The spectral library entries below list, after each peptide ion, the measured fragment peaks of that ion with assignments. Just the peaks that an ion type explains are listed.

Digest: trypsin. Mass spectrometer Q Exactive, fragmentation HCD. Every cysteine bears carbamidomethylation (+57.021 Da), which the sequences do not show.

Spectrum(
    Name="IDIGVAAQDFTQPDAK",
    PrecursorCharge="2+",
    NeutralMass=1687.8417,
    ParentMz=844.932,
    peaks={129.10: (14, "y1-H2O"), 147.11: (11, "y1"), 200.10: (21, "internal-AQ"), 201.12: (30, "a2"), 218.15: (38, "y2"), 229.12: (29, "b2"), 286.14: (43, "internal-DIG"), 385.21: (23, "internal-DIGV"), 430.23: (100, "y4"), 806.40: (13, "y7"), 921.43: (15, "y8"), 1120.53: (27, "y10"), 1191.57: (32, "y11")}
)
Conf.: 99%

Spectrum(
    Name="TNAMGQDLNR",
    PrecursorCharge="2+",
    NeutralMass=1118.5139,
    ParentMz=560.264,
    peaks={86.10: (80, "immonium L/I"), 101.07: (27, "immonium Q"), 104.05: (21, "immonium M"), 175.12: (65, "y1"), 216.10: (92, "b2"), 270.11: (24, "b3-NH3"), 287.13: (47, "b3"), 402.24: (36, "y3"), 702.35: (100, "y6"), 833.39: (40, "y7"), 904.42: (59, "y8")}
)
Conf.: 99%

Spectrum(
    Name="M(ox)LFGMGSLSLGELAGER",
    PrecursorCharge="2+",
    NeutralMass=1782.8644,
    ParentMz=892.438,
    peaks={175.12: (36, "y1"), 197.13: (17, "b2-CH4SO"), 233.13: (62, "a2"), 261.13: (41, "b2"), 344.20: (31, "b3-CH4SO"), 361.18: (18, "y3"), 408.20: (28, "b3"), 545.31: (20, "y5"), 731.37: (34, "y7"), 844.45: (22, "y8"), 931.49: (57, "y9"), 1044.58: (30, "y10"), 1131.60: (32, "y11"), 1188.63: (100, "y12"), 1376.69: (68, "y14"), 1523.76: (41, "y15")}
)
Conf.: 99%